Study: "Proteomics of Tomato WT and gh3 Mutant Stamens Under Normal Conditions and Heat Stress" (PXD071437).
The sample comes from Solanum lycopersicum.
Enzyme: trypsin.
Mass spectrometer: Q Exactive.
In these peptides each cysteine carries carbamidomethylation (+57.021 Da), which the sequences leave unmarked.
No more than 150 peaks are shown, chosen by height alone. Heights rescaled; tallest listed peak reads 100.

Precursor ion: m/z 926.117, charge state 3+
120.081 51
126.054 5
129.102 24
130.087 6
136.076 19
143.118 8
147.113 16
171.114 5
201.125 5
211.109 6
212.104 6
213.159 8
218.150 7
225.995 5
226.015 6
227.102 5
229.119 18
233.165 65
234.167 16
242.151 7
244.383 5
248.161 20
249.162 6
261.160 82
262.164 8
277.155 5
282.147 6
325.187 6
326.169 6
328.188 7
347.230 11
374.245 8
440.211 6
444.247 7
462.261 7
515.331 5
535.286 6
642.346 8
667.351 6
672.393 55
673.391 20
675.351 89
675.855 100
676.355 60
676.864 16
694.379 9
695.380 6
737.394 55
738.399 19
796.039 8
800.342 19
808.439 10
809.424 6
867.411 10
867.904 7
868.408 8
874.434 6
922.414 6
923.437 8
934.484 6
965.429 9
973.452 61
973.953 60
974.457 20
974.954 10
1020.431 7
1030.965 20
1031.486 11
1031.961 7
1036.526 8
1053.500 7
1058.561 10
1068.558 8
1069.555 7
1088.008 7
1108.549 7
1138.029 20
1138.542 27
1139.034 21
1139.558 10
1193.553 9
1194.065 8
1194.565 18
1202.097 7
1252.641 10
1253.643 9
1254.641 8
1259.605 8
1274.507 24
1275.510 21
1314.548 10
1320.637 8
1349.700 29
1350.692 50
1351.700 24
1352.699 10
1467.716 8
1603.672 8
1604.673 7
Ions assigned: 147.113: y1 +K | 248.161: y2 +T | 347.230: y3 +V | 462.261: y4 +D | 672.393: y6 +PL | 934.484: y8 +FD | 1467.716: y12 | 867.411: y14^2+ +HE | 973.452: y16^2+ +PD | 1030.965: y17^2+ +D | 1138.029: y19^2+ +TI | 261.160: b2 +LF | 374.245: b3 +I | 129.102: y1-H2O | 130.087: y1-NH3 | 444.247: y4-H2O | 328.188: y6-NH3^2+ | 1193.553: y20-NH3^2+ | 233.165: a2 | 326.169: int. IDP | 120.081: imm. F | 234.167: a2 M+1 | 249.162: y2 M+1 | 262.164: b2 M+1 | 673.391: y6 M+1 | 973.953: y16^2+ M+1 | 974.457: y16^2+ M+2 | 974.954: y16^2+ M+3 | 1194.065: y20-NH3^2+ M+1 | 1194.565: y20-NH3^2+ M+2
Possible peptides:
#1 LFIQTIDPDHEDRFDFDPLDVTK [99%]
Mods: none | Monoisotopic mass: 2775.3392 Da | Share of listed intensity explained: 41% | Bonds covered: 13 of 22 | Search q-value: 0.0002 | Source protein: Catalase (A0A3Q7GBW7) | Location: 733-755 | Organism: Solanum lycopersicum | Residues the ladder does not order: L1-F2, T5-I6, P8-D9, H10-E11, D12-D15, F16-D17, P18-L19